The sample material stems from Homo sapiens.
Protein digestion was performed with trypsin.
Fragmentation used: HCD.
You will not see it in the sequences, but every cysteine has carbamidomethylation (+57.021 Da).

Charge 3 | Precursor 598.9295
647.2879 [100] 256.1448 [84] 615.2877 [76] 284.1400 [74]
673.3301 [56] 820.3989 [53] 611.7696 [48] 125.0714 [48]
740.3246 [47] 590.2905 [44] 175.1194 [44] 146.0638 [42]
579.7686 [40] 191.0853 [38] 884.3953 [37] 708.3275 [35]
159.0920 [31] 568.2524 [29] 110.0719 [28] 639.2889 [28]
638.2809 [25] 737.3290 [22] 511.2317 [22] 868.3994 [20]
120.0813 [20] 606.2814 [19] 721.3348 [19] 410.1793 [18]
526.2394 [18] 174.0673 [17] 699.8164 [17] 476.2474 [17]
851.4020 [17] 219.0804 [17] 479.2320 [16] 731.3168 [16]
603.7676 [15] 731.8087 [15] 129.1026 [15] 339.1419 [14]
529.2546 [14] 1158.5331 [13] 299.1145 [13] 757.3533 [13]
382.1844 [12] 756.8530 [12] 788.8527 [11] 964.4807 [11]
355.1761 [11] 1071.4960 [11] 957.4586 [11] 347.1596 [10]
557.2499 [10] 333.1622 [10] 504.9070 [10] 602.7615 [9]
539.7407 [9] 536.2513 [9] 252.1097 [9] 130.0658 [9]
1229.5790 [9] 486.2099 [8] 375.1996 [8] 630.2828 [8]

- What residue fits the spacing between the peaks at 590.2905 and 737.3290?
  Delta = 147.0385; match: methionine (M) with oxidation (residue mass 147.0354).

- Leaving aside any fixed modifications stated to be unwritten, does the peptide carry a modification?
  Yes, namely oxidation on M11.

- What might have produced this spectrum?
  MSPWASGGHFM(ox)NTAER 99%

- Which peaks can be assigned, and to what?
  647.2879 y12++; 256.1448 internal-PW-CO; 615.2877 y12-CH4SO++; 284.1400 internal-PW; 673.3301 y6-CH4SO+; 820.3989 y7-CH4SO+; 611.7696 y11++; 740.3246 y13++; 590.2905 y5+; 175.1194 y1+; 579.7686 y11-CH4SO++; 191.0853 a2+; 884.3953 y7+; 708.3275 y13-CH4SO++; 159.0920 Imm-W; 568.2524 y10++; 110.0719 Imm-H; 638.2809 y12-H2O++; 737.3290 y6+; 511.2317 y8++; 120.0813 Imm-F; 526.2394 y14+++; 476.2474 y4+; 219.0804 b2+; 479.2320 y8-CH4SO++; 731.3168 y13-H2O++; 731.8087 y13-NH3++; 339.1419 internal-SGGH; 1158.5331 y11-CH4SO+; 757.3533 y14-CH4SO++ iso1; 756.8530 y14-CH4SO++; 788.8527 y14++; 355.1761 internal-PWA; 1071.4960 y10-CH4SO+; 957.4586 y8-CH4SO+; 602.7615 y11-H2O++; 539.7407 y9++; 536.2513 y10-CH4SO++; 252.1097 internal-GGH; 375.1996 y3+